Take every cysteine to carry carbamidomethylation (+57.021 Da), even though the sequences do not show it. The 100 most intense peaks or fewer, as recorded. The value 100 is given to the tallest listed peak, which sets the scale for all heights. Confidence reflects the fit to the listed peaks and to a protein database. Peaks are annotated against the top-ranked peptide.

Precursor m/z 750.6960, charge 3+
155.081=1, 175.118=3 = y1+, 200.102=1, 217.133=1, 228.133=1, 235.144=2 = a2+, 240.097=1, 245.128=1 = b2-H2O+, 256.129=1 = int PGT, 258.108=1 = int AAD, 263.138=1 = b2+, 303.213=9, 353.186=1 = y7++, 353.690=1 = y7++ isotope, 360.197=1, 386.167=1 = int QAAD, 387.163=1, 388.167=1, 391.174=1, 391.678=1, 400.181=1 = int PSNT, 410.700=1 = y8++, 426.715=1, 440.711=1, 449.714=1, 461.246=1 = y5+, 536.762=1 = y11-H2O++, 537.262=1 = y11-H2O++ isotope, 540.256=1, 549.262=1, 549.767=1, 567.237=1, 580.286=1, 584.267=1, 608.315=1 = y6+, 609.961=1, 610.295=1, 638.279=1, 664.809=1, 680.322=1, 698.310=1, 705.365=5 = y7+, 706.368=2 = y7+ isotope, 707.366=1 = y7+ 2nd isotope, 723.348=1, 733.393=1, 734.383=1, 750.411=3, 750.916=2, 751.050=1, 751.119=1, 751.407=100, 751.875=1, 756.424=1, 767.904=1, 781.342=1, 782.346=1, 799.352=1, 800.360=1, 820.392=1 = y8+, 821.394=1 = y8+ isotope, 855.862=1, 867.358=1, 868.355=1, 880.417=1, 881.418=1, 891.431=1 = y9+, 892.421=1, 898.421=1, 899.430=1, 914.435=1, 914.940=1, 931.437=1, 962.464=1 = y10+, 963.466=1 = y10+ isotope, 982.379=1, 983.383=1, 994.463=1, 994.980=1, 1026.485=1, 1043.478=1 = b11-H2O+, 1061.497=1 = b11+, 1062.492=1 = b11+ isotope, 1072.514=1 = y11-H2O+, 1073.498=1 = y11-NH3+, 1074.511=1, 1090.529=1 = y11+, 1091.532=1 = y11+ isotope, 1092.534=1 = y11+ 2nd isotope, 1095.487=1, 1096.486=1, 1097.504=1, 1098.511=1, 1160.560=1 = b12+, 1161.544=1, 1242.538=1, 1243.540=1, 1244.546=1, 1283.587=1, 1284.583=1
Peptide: YVPGTSGPSNTVQAADPFTGAGR
Chance of being right: 0.99
Formula: C97H148N28O34 | Precursor mass error: -2.3 ppm | Bond coverage: 10 of 22 | Protein match: Phospholipase A-2-activating protein (Plaa, G3HH63) | Organism: Cricetulus griseus | Neutral mass: 2249.066 Da

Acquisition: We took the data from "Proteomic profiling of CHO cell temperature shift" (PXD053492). The sample was prepared from Cricetulus griseus. Recorded for this sample: strain: CHO-K1 (monoclonal antibody producing); material: cells; medium: SFM-II; treatment: 37 °C (no shift). Protease used: trypsin. Instrument and fragmentation method: Orbitrap Eclipse, HCD.